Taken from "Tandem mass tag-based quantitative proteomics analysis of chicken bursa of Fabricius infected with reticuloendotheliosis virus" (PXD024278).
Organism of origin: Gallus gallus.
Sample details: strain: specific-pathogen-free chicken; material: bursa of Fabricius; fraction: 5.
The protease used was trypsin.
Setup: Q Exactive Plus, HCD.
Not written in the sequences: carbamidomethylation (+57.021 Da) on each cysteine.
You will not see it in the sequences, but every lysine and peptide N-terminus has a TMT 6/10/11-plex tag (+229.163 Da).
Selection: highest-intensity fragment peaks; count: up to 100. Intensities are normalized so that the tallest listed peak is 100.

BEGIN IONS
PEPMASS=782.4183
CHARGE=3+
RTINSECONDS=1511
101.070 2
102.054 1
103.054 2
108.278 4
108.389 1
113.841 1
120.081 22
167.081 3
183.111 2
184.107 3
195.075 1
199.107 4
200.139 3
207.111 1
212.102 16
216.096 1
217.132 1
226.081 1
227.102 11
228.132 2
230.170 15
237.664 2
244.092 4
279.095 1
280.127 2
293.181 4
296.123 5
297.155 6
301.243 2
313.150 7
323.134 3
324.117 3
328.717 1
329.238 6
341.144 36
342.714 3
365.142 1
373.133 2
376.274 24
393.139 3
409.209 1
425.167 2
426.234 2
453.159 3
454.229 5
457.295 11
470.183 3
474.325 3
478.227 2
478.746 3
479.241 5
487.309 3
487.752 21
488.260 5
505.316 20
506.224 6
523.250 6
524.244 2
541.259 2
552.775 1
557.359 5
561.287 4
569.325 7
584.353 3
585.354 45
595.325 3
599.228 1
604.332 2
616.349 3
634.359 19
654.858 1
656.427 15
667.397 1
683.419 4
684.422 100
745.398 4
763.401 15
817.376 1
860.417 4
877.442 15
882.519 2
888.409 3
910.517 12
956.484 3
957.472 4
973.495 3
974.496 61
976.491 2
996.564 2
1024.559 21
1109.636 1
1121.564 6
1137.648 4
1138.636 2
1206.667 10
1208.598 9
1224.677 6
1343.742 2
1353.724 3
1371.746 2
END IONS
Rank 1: VQQVPENISFPNEEEK
ID confidence: secure, 99%
PTMs: only the fixed ones
Elemental formula: C98[13C]8H167N23[15N]2O34
Precursor error: +0.6 ppm
Share of listed intensity explained: 83%
Bond coverage: 14 of 15
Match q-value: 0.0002
Measured neutral mass: 2344.233 Da
Order not fixed by the main ion series: P5-E6
Labelled peaks: 101.070 = imm Q, 102.054 = imm E, 120.081 = imm F, 184.107 = internal PN-CO, 199.107 = internal PE-CO, 200.139 = internal QV-CO, 212.102 = internal PN, 216.096 = internal EN-CO, 226.081 = internal EN-H2O, 227.102 = internal PE, 228.132 = internal QV, 230.170 = tag ion, 244.092 = internal EN, 301.243 = a1, 323.134 = internal PEN-H2O, 329.238 = b1, 341.144 = internal PEN, 373.133 = internal NEE, 376.274 = y1, 454.229 = internal QVPE, 457.295 = b2, 470.183 = internal PNEE, 478.746 = y6-H2O^2, 479.241 = y6-NH3^2, 487.309 = y2-H2O, 487.752 = y6^2, 505.316 = y2, 541.259 = internal PENIS, 552.775 = y7-NH3^2, 557.359 = a3, 561.287 = y7^2, 585.354 = b3, 599.228 = internal PNEEE, 616.349 = y3-H2O, 634.359 = y3, 656.427 = a4, 667.397 = b4-NH3, 684.422 = b4, 763.401 = y4, 860.417 = y5-NH3, 877.442 = y5, 882.519 = a6, 910.517 = b6, 956.484 = y6-H2O, 957.472 = y6-NH3, 974.496 = y6, 996.564 = a7, 1024.559 = b7, 1121.564 = y7, 1137.648 = b8, 1206.667 = b9-H2O, 1208.598 = y8, 1224.677 = b9, 1343.742 = a10, 1353.724 = b10-H2O, 1371.746 = b10